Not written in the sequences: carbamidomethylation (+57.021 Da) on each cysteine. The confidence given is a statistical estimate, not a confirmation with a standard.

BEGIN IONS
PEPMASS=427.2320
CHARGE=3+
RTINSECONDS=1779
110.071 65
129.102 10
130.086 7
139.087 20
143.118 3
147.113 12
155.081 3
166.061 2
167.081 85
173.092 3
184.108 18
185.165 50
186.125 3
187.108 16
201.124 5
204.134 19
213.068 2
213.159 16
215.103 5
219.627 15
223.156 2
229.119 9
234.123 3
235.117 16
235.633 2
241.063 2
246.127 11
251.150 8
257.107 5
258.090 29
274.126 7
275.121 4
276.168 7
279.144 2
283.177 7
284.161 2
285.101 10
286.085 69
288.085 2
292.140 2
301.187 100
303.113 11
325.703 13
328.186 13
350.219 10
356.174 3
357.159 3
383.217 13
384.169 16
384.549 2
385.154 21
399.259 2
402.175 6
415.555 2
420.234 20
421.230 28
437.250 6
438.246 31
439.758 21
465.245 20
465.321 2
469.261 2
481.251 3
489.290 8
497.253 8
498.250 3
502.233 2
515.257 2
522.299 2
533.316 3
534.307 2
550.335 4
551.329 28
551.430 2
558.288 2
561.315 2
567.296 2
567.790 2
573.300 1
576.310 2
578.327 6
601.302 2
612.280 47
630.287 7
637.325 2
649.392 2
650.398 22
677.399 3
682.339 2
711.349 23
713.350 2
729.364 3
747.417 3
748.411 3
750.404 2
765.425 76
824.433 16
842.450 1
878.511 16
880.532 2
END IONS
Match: (carb)-QMVIDVLHPGK - 50%
Observed mass: 1278.674 Da
Labelled peaks: 301.187 = y3, 765.425 = y7, 286.085 = b2-NH3, 110.071 = Imm-H, 185.165 = VI-CO internal, 612.280 = b5-H2O, 438.246 = y4, 551.329 = y5, 421.230 = prec-H2O+++, 711.349 = b6-H2O, 650.398 = y6, 439.758 = y8++, 385.154 = b3-NH3, 420.234 = y4-H2O, 465.245 = DVLH internal, 204.134 = y2, 384.169 = b3-H2O, 187.108 = y2-NH3, 824.433 = b7-H2O, 213.159 = VI internal, 235.117 = HP internal, 878.511 = y8, 219.627 = y4++, 325.703 = y6++, 383.217 = y7++, 328.186 = VID internal, 147.113 = y1, 303.113 = b2, 285.101 = b2-H2O, 129.102 = y1-H2O, 350.219 = VLH internal, 229.119 = ID internal, 251.150 = LH internal, 497.253 = b4-H2O, 489.290 = y9++, 630.287 = b5, 276.168 = y5++, 130.086 = y1-NH3, 283.177 = y3-H2O, 215.103 = DV internal, 201.124 = ID-CO internal, 747.417 = y7-H2O, 729.364 = b6, 186.125 = y2-H2O, 155.081 = PG internal, 481.251 = b8-H2O++, 567.296 = b10++, 284.161 = y3-NH3, 292.140 = HPG internal, 223.156 = LH-CO internal, 558.288 = b10-H2O++, 534.307 = y5-NH3, 842.450 = b7

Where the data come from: This one is from Homo sapiens. The sample: material: cell lysate affinity pull-down. Protease: trypsin. MS2 spectra: HCD, acquired on Q Exactive Plus.